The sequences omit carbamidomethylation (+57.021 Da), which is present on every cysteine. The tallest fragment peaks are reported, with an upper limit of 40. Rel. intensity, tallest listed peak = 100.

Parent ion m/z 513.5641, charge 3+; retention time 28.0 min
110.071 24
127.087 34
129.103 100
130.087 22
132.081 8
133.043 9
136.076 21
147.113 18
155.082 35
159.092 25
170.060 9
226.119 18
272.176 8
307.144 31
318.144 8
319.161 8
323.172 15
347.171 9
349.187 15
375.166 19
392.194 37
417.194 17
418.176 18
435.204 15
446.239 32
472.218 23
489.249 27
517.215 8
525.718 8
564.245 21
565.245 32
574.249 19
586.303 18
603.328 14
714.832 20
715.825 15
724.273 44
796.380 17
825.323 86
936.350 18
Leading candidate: [+43.0058]-KYGPPQTCEQCK [99%]
Modifications: carbamylation on the N-terminus
Share of listed intensity explained: 78%
Source protein: Protein FAM76B (FAM76B, Q5HYJ3)
Species: Homo sapiens
Order not shown by the fragments: K1-G3
Ion assignments: [(127.087, "internal-GP-CO"), (129.103, "y1-H2O"), (130.087, "y1-NH3"), (133.043, "immonium C(cam)"), (136.076, "immonium Y"), (147.113, "y1"), (155.082, "internal-GP"), (226.119, "internal-PQ"), (307.144, "y2"), (318.144, "b2-NH3"), (323.172, "internal-PPQ"), (375.166, "b3-NH3"), (392.194, "b3"), (417.194, "y3-H2O"), (418.176, "y3-NH3"), (435.204, "y3"), (472.218, "b4-NH3"), (489.249, "b4"), (517.215, "y8-NH3++"), (525.718, "y8++"), (564.245, "y4"), (565.245, "y9-H2O++"), (574.249, "y9++"), (586.303, "b5"), (724.273, "y5"), (825.323, "y6"), (936.350, "y7-NH3")]

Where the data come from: Organism: Homo sapiens. Sample conditions: strain: U2OS; extract: His10-SUMO-2 conjugate purification (denaturing). Digestion of the proteins employed trypsin. Frag. method: HCD.